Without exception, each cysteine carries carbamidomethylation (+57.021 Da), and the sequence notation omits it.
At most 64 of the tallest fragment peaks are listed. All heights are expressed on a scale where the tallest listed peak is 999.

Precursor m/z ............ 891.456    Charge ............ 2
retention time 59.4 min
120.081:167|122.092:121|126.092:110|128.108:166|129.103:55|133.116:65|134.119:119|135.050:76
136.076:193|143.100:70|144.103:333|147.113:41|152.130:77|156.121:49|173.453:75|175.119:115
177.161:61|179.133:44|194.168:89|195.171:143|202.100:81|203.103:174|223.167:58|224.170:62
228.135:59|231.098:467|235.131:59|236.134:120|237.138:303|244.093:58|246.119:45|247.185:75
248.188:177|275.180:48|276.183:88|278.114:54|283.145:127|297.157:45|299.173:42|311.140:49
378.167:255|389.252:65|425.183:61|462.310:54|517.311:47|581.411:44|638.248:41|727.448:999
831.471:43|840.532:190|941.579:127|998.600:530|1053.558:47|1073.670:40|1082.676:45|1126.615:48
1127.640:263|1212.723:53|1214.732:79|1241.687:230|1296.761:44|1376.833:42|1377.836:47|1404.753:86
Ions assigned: 175.119: y1; 389.252: y3; 517.311: y4; 727.448: y6; 840.532: y7; 1241.687: y11; 1404.753: y12; 231.098: b2; 378.167: b3; 203.103: a2; 120.081: Imm-F; 136.076: Imm-Y
Top hit: TEFYSE[Methyl]GNIPLQTLR (confidence 0.85)
Modified residues: methylation on E6; Intensity explained: 38%; Backbone bonds with an ion: 8 of 14; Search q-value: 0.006; Order not shown by the fragments: T1-E2, S5-N8, P10-L11, T13-L14

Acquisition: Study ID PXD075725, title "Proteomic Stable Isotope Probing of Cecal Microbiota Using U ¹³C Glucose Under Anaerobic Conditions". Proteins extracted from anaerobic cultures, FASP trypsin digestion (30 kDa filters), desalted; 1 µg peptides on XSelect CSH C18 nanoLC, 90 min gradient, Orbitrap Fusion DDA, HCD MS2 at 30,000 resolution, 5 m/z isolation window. Recorded for this sample: organism: mouse cecal microbiota; treatment: 100% U-13C glucose labelling; medium: deoxygenated M9 medium with 0.3 g/L sodium thioglycolate; setting: anaerobic incubation. The proteins underwent trypsin digestion. Peptides were fragmented with HCD and the spectra were recorded on Orbitrap Fusion Lumos.